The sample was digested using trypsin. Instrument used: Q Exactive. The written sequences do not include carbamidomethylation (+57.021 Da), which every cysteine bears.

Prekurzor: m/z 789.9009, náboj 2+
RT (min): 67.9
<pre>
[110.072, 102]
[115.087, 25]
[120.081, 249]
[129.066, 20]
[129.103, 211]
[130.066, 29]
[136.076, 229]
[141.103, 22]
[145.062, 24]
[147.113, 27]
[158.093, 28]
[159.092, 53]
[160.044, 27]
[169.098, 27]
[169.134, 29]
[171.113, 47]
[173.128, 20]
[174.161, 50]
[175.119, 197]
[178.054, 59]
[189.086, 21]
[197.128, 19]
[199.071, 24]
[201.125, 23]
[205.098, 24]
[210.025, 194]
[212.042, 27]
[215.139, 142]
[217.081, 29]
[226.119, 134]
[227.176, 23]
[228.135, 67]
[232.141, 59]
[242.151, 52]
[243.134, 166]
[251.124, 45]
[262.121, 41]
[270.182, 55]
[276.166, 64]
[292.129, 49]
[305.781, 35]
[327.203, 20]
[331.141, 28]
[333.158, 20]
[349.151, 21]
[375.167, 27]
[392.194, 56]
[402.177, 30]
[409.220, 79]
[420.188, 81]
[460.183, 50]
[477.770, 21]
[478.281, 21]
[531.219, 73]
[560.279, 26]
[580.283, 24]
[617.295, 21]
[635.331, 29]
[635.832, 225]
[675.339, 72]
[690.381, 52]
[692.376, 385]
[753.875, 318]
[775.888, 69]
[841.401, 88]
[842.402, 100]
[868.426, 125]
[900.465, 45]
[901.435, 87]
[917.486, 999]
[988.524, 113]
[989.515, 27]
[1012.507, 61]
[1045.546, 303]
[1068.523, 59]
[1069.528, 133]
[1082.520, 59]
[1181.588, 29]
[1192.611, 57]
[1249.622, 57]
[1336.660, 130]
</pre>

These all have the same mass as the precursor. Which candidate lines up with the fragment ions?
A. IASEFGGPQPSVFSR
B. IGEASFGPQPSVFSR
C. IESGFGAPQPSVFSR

Answer: C (IESGFGAPQPSVFSR). Compare the matched b and y ions: 4 for A, 5 for B and 10 for C.

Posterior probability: 99%
Fragment annotation:
imm. F	120.08
GA internal	129.07
AP-28 internal	141.10
SG internal	145.06
y1-17	158.09
AP internal	169.10
y1	175.12
ES-28 internal	189.09
ES-18 internal	199.07
GF internal	205.10
a2	215.14
ES internal	217.08
PQ internal	226.12
b2	243.13
GFG internal	262.12
SGF internal	292.13
GFGA internal	333.16
SGFG internal	349.15
y3-17	392.19
y3	409.22
y6-17	675.34
y6	692.38
y8-17	900.47
y8	917.49
y9	988.52
y10	1045.55
y11	1192.61
y12	1249.62
y13	1336.66